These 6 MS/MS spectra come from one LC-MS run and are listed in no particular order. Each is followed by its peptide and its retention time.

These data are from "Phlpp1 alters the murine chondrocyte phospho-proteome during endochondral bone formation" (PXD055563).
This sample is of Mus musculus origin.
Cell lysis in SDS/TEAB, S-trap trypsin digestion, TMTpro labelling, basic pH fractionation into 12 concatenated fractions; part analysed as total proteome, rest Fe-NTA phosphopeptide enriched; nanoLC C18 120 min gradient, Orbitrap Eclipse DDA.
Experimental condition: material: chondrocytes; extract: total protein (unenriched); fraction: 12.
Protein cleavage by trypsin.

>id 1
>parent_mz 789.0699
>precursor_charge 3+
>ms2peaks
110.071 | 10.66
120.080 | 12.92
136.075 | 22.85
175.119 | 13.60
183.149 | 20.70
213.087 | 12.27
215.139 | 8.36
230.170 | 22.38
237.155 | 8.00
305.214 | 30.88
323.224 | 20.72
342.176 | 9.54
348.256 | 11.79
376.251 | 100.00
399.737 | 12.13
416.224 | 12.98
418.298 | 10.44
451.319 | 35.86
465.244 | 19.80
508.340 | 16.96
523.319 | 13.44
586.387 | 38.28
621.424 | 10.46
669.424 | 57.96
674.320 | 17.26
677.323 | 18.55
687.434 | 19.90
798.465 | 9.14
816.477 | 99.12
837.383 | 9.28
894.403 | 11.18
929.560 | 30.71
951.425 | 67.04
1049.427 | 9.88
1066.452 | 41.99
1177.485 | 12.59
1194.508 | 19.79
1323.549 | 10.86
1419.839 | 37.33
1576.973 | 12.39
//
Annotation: 376.251 is b1, 816.477 is b5, 951.425 is y10, 669.424 is b4-H2O, 1066.452 is y11, 586.387 is b3, 305.214 is intact tag, 929.560 is b6, 136.075 is Y immonium, 687.434 is b4, 1194.508 is y12, 674.320 is y7, 175.119 is y1, 416.224 is y4, 1177.485 is y12-NH3, 348.256 is a1, 894.403 is y9, 1323.549 is y13, 1049.427 is y11-NH3, 342.176 is y3-NH3, 837.383 is y8, 798.465 is b5-H2O, 215.139 is int. IT
What it could be:
1. (tmtpro)-APITELLEQN(deam)GGYGNSGPSR | very strong, 99%
tR = 97.7 min

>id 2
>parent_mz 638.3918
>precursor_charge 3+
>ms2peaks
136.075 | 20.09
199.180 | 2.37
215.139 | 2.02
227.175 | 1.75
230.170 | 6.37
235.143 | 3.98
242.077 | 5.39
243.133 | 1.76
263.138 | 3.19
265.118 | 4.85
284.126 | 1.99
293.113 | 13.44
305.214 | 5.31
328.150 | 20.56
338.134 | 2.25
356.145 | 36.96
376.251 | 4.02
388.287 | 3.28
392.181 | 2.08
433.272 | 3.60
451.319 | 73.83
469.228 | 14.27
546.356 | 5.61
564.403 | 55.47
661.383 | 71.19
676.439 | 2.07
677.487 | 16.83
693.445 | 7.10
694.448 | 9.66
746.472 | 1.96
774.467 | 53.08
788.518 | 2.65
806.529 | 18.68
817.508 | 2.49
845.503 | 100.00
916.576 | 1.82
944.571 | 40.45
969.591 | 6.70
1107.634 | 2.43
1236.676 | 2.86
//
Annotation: 845.503 is b6, 451.319 is y1, 661.383 is b4, 564.403 is y2, 774.467 is b5, 944.571 is b7, 136.075 is Y immonium, 806.529 is y4, 677.487 is y3, 293.113 is int. YE, 969.591 is y5, 546.356 is b3, 305.214 is intact tag, 265.118 is int. YE-CO, 376.251 is b1, 235.143 is int. VY-CO, 433.272 is b2, 263.138 is int. VY, 1236.676 is b9, 788.518 is y4-H2O, 817.508 is a6, 1107.634 is b8, 199.180 is int. LL-CO, 392.181 is int. VYE, 215.139 is int. EL-CO, 746.472 is a5, 916.576 is a7, 243.133 is int. EL, 227.175 is int. LL
What it could be:
1. (tmtpro)-AGIDLAVYELLK(tmtpro) | very strong, 99%
tR = 124.7 min

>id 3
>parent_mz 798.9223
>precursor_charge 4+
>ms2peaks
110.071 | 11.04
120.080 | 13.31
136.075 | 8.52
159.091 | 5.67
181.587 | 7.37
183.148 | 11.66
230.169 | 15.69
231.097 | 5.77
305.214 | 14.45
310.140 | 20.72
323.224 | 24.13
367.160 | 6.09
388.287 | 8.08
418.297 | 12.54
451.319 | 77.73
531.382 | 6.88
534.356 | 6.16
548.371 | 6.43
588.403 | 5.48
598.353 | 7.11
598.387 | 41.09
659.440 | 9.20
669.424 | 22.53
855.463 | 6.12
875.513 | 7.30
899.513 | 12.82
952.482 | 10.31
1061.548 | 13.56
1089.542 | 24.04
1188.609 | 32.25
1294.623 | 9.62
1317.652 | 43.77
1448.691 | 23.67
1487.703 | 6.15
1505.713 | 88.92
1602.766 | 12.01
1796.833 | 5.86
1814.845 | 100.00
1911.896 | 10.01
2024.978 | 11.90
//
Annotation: 1814.845 is b13, 1505.713 is b10, 451.319 is y1, 1317.652 is b8, 598.387 is y2, 1188.609 is b7, 1089.542 is b6, 1448.691 is b9, 669.424 is y3, 310.140 is int. PPD, 305.214 is intact tag, 1061.548 is a6, 120.080 is F immonium, 899.513 is y5, 1602.766 is b11, 2024.978 is b15, 110.071 is H immonium, 952.482 is b5, 1911.896 is b14, 1487.703 is b10-H2O, 367.160 is int. GPPD, 1796.833 is b13-H2O, 231.097 is int. TE, 159.091 is W immonium
What it could be:
1. (tmtpro)-SSWWTHVEMGPPDPILGVTEAFK(tmtpro) | very strong, 99%
tR = 110.4 min

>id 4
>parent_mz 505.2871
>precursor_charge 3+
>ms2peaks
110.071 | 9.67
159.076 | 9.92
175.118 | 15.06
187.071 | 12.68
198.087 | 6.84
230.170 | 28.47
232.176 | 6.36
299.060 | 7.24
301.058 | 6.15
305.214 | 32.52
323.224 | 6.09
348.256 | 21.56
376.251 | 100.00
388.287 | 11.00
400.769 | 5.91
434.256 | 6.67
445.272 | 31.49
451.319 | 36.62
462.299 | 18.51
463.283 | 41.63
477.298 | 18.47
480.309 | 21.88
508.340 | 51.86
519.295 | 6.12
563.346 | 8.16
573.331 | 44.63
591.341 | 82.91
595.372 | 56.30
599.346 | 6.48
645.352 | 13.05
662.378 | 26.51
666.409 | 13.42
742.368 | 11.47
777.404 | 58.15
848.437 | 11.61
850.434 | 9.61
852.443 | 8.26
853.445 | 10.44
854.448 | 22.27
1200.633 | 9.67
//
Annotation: 376.251 is b1, 591.341 is b3, 777.404 is b5, 595.372 is y3, 508.340 is y2, 573.331 is b3-H2O, 463.283 is b2, 451.319 is y1, 305.214 is intact tag, 445.272 is b2-H2O, 662.378 is b4, 348.256 is a1, 666.409 is y4, 645.352 is b4-NH3, 187.071 is int. AD, 848.437 is b6, 159.076 is int. AS, 563.346 is a3
What it could be:
1. (tmtpro)-ASQADAASGK(tmtpro) | very strong, 99%
tR = 35.7 min

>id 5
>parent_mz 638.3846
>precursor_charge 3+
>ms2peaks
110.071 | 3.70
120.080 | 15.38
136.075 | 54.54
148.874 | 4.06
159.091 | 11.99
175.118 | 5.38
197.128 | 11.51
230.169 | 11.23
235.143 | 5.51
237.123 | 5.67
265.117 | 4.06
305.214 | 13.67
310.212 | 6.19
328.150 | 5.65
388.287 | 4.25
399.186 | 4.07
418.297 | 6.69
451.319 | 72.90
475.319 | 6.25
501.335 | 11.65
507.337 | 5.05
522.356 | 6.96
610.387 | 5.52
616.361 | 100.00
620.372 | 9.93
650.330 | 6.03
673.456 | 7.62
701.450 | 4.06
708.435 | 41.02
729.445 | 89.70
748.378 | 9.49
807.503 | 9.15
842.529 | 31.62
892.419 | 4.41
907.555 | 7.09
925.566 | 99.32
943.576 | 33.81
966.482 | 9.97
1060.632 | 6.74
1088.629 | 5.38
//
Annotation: 616.361 is b3, 925.566 is b6-H2O, 729.445 is b4, 451.319 is y1, 136.075 is Y immonium, 708.435 is y3, 943.576 is b6, 842.529 is b5, 305.214 is intact tag, 159.091 is W immonium, 501.335 is b2, 620.372 is y2-NH3, 807.503 is y4, 237.123 is int. TY-CO, 1088.629 is b7-H2O, 701.450 is a4, 265.117 is int. TY
What it could be:
1. (tmtpro)-PVDILTYVAWK(tmtpro) | very strong, 99%
tR = 124.2 min

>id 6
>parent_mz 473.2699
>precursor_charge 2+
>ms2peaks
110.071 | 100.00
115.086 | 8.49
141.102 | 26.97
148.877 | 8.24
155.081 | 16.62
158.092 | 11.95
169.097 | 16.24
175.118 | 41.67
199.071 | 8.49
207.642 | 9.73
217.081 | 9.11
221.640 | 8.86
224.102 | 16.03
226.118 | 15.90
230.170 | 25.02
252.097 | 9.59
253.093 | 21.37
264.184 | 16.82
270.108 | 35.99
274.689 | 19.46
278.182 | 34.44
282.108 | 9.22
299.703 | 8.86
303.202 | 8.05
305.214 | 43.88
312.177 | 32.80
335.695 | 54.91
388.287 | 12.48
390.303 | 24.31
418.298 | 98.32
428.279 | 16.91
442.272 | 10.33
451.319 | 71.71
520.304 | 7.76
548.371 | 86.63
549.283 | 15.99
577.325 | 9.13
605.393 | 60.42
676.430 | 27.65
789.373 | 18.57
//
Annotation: 548.371 is y2, 451.319 is y1, 605.393 is y3, 305.214 is intact tag, 270.108 is b3, 676.430 is y4, 226.118 is int. GPA, 252.097 is b3-H2O
What it could be:
1. DGPAGPK(tmtpro) | strong, 95%
tR = 27.6 min